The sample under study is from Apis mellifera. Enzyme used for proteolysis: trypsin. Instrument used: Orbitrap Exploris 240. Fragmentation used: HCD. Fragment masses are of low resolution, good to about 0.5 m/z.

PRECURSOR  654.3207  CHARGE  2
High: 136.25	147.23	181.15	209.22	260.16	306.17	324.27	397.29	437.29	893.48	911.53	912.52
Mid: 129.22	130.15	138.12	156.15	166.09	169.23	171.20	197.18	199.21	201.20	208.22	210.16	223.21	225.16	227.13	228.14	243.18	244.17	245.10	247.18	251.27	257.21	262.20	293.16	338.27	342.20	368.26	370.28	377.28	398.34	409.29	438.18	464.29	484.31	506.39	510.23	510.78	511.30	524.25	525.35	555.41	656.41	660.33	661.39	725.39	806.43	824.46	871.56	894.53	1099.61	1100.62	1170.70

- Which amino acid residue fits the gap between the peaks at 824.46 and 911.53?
  The spacing comes out at 87.07. That corresponds to serine (S), residue mass 87.03.

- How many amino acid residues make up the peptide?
  Peptide length = 12 residues.

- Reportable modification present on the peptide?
  No, nothing to report.

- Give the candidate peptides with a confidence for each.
  * HADLSQTASHLQ [firm]

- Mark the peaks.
  y1-H2O 129.22; y1 147.23; a2 181.15; b2 209.22; y2-NH3 243.18; y2 260.16; b3-H2O 306.17; b3 324.27; y3 397.29; y3 M+1 398.34; a4 409.29; b4 437.29; y4 484.31; b5-H2O 506.39; b5 524.25; y5 555.41; y6 656.41; a7 725.39; b8-H2O 806.43; b8 824.46; y8 871.56; b9-H2O 893.48; b9-H2O M+1 894.53; b9 911.53; b9 M+1 912.52; y10 1099.61; y10 M+1 1100.62; y11 1170.70